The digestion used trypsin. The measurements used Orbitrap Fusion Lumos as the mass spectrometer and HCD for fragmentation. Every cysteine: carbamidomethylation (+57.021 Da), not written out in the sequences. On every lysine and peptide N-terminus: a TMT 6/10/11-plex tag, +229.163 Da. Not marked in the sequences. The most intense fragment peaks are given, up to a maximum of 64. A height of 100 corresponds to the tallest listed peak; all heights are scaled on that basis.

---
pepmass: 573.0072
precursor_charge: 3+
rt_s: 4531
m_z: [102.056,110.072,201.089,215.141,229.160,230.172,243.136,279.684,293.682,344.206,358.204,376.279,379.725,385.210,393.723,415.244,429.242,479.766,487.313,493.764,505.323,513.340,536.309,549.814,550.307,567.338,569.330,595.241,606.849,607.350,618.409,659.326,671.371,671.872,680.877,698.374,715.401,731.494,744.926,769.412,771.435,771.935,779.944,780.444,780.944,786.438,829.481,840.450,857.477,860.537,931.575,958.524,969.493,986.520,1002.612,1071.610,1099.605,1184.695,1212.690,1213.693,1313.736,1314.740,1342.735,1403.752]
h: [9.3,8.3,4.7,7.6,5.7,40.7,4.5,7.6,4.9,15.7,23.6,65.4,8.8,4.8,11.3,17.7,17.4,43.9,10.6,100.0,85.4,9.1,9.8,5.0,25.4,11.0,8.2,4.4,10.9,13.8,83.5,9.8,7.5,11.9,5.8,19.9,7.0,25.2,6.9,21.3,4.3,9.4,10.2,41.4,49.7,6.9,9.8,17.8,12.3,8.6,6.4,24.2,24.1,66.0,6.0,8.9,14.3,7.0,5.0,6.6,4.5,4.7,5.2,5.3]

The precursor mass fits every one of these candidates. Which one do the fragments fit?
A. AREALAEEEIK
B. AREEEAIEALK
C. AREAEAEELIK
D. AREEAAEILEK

D (AREEAAEILEK). Matched b and y ions per candidate: 7 for A, 7 for B, 13 for C and 22 for D.

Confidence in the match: 0.99
Annotation:
m/z 102.056: imm. E
m/z 201.089: int. EA
m/z 215.141: int. EI-28
m/z 229.160: b2^2+
m/z 230.172: tag ion
m/z 243.136: int. EI
m/z 293.682: b3^2+
m/z 358.204: b4^2+
m/z 376.279: y1
m/z 385.210: b5-17^2+
m/z 393.723: b5^2+
m/z 429.242: b6^2+
m/z 487.313: y2-18
m/z 493.764: b7^2+
m/z 505.323: y2
m/z 550.307: b8^2+
m/z 569.330: b3-17
m/z 606.849: b9^2+
m/z 607.350: b9^2+ M+1
m/z 618.409: y3
m/z 671.371: b10^2+
m/z 671.872: b10^2+ M+1
m/z 698.374: b4-17
m/z 715.401: b4
m/z 731.494: y4
m/z 769.412: b5-17
m/z 786.438: b5
m/z 829.481: a6
m/z 840.450: b6-17
m/z 857.477: b6
m/z 860.537: y5
m/z 931.575: y6
m/z 958.524: a7
m/z 969.493: b7-17
m/z 986.520: b7
m/z 1002.612: y7
m/z 1071.610: a8
m/z 1099.605: b8
m/z 1184.695: a9
m/z 1212.690: b9
m/z 1213.693: b9 M+1